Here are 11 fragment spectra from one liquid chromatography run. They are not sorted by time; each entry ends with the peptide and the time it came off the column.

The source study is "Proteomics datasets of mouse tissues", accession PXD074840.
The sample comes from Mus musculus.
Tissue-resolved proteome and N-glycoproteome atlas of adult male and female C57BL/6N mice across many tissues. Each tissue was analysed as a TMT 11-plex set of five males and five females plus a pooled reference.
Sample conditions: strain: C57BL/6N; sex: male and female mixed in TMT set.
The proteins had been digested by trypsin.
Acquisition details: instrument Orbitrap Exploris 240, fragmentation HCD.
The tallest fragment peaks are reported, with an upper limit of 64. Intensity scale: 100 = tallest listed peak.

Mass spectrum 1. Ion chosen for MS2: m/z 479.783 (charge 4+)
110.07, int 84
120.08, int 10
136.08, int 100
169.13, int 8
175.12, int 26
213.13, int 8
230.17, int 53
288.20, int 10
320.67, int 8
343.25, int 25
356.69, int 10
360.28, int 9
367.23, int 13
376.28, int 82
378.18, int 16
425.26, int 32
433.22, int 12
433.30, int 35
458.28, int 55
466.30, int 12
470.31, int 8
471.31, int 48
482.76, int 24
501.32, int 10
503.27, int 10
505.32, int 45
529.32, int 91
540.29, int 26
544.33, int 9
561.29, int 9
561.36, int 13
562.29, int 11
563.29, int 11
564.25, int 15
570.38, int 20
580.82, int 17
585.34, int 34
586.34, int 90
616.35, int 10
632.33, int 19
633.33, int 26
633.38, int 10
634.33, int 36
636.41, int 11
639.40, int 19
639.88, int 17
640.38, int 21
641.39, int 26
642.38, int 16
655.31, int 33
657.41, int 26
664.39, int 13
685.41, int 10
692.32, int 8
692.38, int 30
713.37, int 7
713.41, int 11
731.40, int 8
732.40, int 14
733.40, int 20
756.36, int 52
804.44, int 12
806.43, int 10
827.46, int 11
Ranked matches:
1. (tmt)-IGAVSVPVHNAHEK(tmt): 99%
Peak identities:
imm H	110.07
tag ion	230.17
b1+	343.25
y1+	376.28
b3+	471.31
y6++	482.76
y2+	505.32
b4+	570.38
y8++	580.82
b5-H2O+	639.40
y3+	642.38
b5+	657.41
y4+	713.41
y5+	827.46
Elution time: 34.9 minutes

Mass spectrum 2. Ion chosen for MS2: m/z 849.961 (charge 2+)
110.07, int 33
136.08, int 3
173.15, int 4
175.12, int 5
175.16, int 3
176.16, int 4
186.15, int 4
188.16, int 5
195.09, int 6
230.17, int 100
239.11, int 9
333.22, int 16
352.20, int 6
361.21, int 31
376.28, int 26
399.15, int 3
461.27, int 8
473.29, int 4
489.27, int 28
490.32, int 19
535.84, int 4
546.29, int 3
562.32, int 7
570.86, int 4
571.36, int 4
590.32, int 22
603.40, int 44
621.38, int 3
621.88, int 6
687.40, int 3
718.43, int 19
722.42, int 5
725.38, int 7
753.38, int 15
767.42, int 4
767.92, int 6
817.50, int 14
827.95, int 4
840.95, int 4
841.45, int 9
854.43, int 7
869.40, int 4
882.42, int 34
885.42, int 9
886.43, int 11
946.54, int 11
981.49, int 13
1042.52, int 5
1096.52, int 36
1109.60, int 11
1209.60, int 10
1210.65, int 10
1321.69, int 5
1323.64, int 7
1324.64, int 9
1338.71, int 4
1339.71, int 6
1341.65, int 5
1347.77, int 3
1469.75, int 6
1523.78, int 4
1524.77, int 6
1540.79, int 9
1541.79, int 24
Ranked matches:
1. (tmt)-MQTYEVDLNK(tmt): 99%
Peak identities:
imm Y	136.08
tag ion	230.17
a1+	333.22
b1+	361.21
y1+	376.28
a2+	461.27
y2-NH3+	473.29
b2+	489.27
y2+	490.32
a3+	562.32
b3+	590.32
y3+	603.40
y4+	718.43
a4+	725.38
b4+	753.38
y5+	817.50
prec-H2O++	840.95
prec-NH3++	841.45
a5+	854.43
b5+	882.42
y6+	946.54
b6+	981.49
b7+	1096.52
y7+	1109.60
b8+	1209.60
y8+	1210.65
y9-NH3+	1321.69
b9+	1323.64
b9+ isotope	1324.64
y9+	1338.71
y9+ isotope	1339.71
Elution time: 47.3 minutes

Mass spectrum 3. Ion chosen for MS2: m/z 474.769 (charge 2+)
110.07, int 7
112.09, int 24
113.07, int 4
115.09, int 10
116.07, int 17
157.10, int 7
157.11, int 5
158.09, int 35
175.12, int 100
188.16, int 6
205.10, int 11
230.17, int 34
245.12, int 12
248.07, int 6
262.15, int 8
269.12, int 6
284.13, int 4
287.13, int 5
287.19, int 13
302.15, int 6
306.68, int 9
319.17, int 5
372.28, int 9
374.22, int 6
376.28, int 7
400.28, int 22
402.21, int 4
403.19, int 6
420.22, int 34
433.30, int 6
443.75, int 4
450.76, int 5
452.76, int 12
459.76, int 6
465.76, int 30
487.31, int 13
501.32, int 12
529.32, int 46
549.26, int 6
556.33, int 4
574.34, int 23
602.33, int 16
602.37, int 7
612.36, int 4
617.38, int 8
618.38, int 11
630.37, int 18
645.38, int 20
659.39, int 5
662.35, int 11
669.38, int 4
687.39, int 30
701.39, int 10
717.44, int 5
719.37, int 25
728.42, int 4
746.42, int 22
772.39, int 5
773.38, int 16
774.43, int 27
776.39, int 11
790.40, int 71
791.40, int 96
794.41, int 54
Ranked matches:
1. (tmt)-GLETGSR: 99%
Peak identities:
imm R-NH3	112.09
y1-H2O+	157.11
y1-NH3+	158.09
y1+	175.12
tag ion	230.17
y2-NH3+	245.12
y2+	262.15
b1+	287.19
y3-NH3+	302.15
y3+	319.17
a2+	372.28
b2+	400.28
y4-H2O+	402.21
y4-NH3+	403.19
y4+	420.22
prec-H2O++	465.76
a3+	501.32
b3+	529.32
y5+	549.26
a4+	602.37
b4-H2O+	612.36
b4+	630.37
a5+	659.39
y6+	662.35
b5-H2O+	669.38
b5+	687.39
a6+	746.42
b6+	774.43
Elution time: 18.6 minutes

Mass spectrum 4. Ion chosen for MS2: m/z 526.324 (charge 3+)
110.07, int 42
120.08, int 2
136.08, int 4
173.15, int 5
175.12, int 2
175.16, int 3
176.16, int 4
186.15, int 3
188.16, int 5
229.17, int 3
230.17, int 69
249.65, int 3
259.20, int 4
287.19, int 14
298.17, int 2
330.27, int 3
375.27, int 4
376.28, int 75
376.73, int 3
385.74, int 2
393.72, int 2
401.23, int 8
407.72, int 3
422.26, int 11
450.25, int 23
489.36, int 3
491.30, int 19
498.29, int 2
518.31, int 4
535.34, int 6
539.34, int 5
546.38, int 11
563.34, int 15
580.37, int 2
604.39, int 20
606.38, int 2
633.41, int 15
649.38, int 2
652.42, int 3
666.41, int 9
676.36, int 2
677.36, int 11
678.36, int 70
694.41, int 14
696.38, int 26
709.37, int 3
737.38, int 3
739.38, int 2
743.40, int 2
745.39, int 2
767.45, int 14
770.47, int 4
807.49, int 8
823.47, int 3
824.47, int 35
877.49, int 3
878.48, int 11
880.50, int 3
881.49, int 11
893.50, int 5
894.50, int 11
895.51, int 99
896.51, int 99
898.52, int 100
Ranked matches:
1. (tmt)-NGPPVIHSGIK(tmt): 98%
Peak identities:
imm H	110.07
tag ion	230.17
y1+	376.28
y5-H2O++	376.73
y5++	385.74
b2+	401.23
y2+	489.36
b3+	498.29
y3+	546.38
y4+	633.41
a5+	666.41
b5+	694.41
y5+	770.47
b6+	807.49
Elution time: 34.6 minutes

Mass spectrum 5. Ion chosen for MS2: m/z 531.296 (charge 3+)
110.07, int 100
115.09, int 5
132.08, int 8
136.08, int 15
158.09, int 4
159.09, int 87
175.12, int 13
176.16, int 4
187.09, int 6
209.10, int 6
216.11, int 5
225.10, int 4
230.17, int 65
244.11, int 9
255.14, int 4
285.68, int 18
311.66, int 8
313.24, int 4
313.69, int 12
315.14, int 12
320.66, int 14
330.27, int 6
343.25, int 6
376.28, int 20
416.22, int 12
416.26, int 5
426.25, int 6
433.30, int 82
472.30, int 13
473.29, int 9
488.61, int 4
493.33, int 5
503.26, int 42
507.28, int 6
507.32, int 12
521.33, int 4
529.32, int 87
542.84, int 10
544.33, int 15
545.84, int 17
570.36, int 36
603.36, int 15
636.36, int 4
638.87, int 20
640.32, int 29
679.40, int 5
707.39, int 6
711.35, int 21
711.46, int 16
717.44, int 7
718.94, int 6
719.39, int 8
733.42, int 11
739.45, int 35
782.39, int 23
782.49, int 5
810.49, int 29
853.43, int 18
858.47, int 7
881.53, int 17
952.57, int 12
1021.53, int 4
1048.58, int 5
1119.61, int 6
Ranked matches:
1. (tmt)-LEGPLAAAHSSGPR: 99%
Peak identities:
imm H	110.07
y1-NH3+	158.09
y1+	175.12
int(AH)	209.10
int(HS)	225.10
tag ion	230.17
y2-NH3+	255.14
y6-H2O++	311.66
y6++	320.66
b1+	343.25
y4+	416.22
b2+	472.30
y5+	503.26
b3+	529.32
y6+	640.32
y7+	711.35
a5+	711.46
b5+	739.45
y8+	782.39
b6+	810.49
y9+	853.43
b7+	881.53
b8+	952.57
Elution time: 35.9 minutes

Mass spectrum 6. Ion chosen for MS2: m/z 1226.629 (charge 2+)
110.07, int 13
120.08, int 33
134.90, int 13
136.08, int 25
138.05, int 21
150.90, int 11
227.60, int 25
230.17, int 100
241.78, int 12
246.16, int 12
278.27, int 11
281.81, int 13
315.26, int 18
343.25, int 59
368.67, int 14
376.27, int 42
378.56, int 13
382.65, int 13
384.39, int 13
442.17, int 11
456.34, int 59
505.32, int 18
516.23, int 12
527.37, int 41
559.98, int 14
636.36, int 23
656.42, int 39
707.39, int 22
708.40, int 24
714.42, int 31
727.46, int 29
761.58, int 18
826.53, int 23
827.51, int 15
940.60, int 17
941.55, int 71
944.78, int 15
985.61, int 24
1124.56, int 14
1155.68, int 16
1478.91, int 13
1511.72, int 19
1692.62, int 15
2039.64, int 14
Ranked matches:
1. (tmt)-LLAEAVDLC(cam)DTWEAMEK(tmt): 99%
Peak identities:
tag ion	230.17
a1+	315.26
b1+	343.25
y1+	376.27
b2+	456.34
y2+	505.32
b3+	527.37
y3+	636.36
b4+	656.42
y4+	707.39
b5+	727.46
b6+	826.53
b7+	941.55
y10+	1511.72
Elution time: 84.6 minutes

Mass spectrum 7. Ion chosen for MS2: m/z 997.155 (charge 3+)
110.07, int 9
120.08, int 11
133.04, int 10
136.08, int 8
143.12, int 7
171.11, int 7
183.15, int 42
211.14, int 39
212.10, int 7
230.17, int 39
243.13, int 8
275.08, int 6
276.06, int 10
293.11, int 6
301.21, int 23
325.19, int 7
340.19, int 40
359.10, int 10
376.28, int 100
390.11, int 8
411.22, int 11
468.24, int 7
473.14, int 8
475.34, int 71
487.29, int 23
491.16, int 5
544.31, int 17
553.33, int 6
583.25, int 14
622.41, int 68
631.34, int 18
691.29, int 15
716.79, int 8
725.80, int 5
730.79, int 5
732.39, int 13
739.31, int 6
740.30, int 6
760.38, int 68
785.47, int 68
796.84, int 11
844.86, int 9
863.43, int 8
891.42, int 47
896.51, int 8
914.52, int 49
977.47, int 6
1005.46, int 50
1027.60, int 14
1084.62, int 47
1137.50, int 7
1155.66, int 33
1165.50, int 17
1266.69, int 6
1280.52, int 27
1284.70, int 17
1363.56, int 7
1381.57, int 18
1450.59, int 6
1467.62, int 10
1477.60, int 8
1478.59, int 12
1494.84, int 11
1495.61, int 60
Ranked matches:
1. (tmt)-AWGSEMNC(cam)DTNPLEAGLEYFVK(tmt): 99%
Peak identities:
imm F	120.08
imm C(cam)	133.04
imm Y	136.08
int(GL-CO)	143.12
int(GL)	171.11
int(PL-CO)	183.15
int(PL)	211.14
int(NP)	212.10
tag ion	230.17
int(LE)	243.13
int(NC(cam))	275.08
int(C(cam)D)	276.06
int(EY)	293.11
b1+	301.21
int(NPL)	325.19
int(PLE)	340.19
y1+	376.28
int(NC(cam)D)	390.11
int(PLEA)	411.22
int(PLEAG)	468.24
y2+	475.34
b2+	487.29
int(NC(cam)DT)	491.16
b3+	544.31
y3+	622.41
b4+	631.34
a5+	732.39
b5+	760.38
y4+	785.47
a6+	863.43
b6+	891.42
y5-H2O+	896.51
y5+	914.52
a7+	977.47
b7+	1005.46
y6+	1027.60
y7+	1084.62
a8+	1137.50
y8+	1155.66
b8+	1165.50
y9-H2O+	1266.69
b9+	1280.52
y9+	1284.70
b10-H2O+	1363.56
b10+	1381.57
a11+	1467.62
b11-H2O+	1477.60
b11-NH3+	1478.59
y11+	1494.84
b11+	1495.61
Elution time: 84.8 minutes

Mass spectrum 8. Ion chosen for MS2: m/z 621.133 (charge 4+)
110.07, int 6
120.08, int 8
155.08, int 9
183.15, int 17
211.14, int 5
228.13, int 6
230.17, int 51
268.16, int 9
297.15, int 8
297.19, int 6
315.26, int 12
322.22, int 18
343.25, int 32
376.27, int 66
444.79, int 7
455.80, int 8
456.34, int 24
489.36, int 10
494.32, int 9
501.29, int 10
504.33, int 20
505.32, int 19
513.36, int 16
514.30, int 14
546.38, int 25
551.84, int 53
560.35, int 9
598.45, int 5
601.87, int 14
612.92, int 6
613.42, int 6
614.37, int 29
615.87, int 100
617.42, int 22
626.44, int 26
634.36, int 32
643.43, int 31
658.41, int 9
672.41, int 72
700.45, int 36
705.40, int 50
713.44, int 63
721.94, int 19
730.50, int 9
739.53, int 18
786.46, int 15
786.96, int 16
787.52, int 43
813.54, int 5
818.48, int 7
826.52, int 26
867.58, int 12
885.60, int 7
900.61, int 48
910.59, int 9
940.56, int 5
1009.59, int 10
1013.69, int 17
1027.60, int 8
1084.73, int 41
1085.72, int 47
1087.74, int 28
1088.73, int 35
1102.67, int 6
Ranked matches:
1. (tmt)-K(tmt)MGLVDQLVEPLGPGIK(tmt): 99%
Peak identities:
tag ion	230.17
int(PLG)	268.16
y4++	322.22
y1+	376.27
b4++	444.79
y7++	455.80
y2+	489.36
b5++	494.32
y3+	546.38
b6++	551.84
b7++	615.87
y4+	643.43
b8++	672.41
y5+	700.45
b9++	721.94
b10++	786.46
b10++ isotope	786.96
y6+	813.54
y7+	910.59
b6+	1102.67
Elution time: 66.4 minutes

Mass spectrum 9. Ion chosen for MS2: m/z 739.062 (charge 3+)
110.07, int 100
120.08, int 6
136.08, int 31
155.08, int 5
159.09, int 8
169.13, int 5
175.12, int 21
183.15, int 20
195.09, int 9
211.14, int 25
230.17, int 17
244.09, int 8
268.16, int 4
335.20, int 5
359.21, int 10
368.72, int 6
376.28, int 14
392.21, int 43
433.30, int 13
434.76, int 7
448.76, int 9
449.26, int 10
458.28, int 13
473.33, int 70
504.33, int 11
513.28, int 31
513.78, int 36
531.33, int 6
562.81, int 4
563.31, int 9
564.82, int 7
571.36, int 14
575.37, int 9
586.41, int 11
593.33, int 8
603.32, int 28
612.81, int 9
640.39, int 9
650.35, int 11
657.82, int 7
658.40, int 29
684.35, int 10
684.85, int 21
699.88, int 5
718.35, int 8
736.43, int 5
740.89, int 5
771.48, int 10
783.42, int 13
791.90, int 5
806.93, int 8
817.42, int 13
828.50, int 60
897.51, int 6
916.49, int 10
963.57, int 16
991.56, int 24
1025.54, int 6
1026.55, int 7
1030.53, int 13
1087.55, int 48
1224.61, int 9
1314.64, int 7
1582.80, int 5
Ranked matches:
1. (tmt)-EVLSLGYHGNVVDLWER: 99%
Peak identities:
imm H	110.07
imm Y	136.08
imm W	159.09
y1+	175.12
int(HG)	195.09
tag ion	230.17
b1+	359.21
b2+	458.28
b8++	564.82
b3+	571.36
b9++	593.33
y4+	603.32
y10++	612.81
b4-H2O+	640.39
b10++	650.35
b4+	658.40
b11++	699.88
y5+	718.35
b5+	771.48
b13++	806.93
y6+	817.42
b6+	828.50
y7+	916.49
a7+	963.57
b7+	991.56
y8+	1030.53
y9+	1087.55
y10+	1224.61
Probable second peptide in the scan: (tmt)-ITSHDIEVQDFLIPK(tmt) [z=3] - y1+ 376.28, y2+ 473.33, b3+ 531.33, y3+ 586.41, b5+ 783.42, b7+ 1025.54
Elution time: 64.2 minutes

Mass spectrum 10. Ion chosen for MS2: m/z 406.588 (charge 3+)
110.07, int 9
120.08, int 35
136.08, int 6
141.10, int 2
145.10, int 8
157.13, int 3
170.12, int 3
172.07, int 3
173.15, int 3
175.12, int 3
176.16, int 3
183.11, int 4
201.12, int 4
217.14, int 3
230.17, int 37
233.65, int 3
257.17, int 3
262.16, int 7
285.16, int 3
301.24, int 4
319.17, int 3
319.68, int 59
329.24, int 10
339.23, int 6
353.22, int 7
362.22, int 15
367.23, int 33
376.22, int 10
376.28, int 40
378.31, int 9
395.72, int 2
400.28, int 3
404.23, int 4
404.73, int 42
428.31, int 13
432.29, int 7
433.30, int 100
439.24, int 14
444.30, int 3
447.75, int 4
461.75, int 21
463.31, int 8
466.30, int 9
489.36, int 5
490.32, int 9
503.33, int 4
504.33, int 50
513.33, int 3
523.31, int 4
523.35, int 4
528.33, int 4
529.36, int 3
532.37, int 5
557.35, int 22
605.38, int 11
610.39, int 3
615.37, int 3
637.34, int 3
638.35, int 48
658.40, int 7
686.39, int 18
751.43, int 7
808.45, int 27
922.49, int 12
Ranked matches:
1. (tmt)-VVEEVGK(tmt): 99%
Peak identities:
tag ion	230.17
a1+	301.24
b1+	329.24
y1+	376.28
b2+	428.31
y2+	433.30
a3+	529.36
y3+	532.37
b3+	557.35
a4+	658.40
b4+	686.39
Probable second peptide in the scan: (tmt)-HVGDLGNVTAGK(tmt) [z=4] - b2+ 466.30, y3+ 504.33, b3+ 523.31, y4+ 605.38, b4+ 638.35, b5+ 751.43, b6+ 808.45, b7+ 922.49
Elution time: 35.8 minutes

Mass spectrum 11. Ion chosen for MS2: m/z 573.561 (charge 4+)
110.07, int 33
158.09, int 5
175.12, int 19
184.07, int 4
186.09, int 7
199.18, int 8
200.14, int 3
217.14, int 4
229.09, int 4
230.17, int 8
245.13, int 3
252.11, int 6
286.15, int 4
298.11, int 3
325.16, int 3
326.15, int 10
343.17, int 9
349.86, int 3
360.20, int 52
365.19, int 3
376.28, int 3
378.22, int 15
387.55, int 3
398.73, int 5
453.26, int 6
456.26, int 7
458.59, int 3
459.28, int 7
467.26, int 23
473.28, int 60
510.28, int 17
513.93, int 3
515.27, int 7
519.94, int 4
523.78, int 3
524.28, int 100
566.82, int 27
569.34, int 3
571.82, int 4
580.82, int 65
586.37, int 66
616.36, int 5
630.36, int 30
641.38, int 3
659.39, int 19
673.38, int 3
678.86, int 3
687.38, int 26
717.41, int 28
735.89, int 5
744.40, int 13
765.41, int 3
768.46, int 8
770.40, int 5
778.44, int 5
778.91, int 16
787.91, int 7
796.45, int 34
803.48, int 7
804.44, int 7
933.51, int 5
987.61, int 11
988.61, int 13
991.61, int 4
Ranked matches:
1. (tmt)-GATLSHHNIVNNSMLIGQR: 99%
Peak identities:
imm H	110.07
y1-NH3+	158.09
y1+	175.12
int(GQ)	186.09
int(ML-CO)	217.14
int(NN)	229.09
tag ion	230.17
int(ML)	245.13
int(HN)	252.11
y2-NH3+	286.15
y3-NH3+	343.17
b8+++	349.86
y3+	360.20
int(HNI)	365.19
b9+++	387.55
b6++	398.73
y4-NH3+	456.26
b11+++	458.59
b3+	459.28
b7++	467.26
y4+	473.28
b8-H2O++	515.27
b8++	524.28
y5-NH3+	569.34
b9-H2O++	571.82
b9++	580.82
y5+	586.37
b10++	630.36
b5-H2O+	641.38
b5+	659.39
b11-NH3++	678.86
b11++	687.38
y6+	717.41
b12-NH3++	735.89
b12++	744.40
a6+	768.46
b6-H2O+	778.44
b13-H2O++	778.91
b13++	787.91
b6+	796.45
y7+	804.44
b7+	933.51
Elution time: 38.4 minutes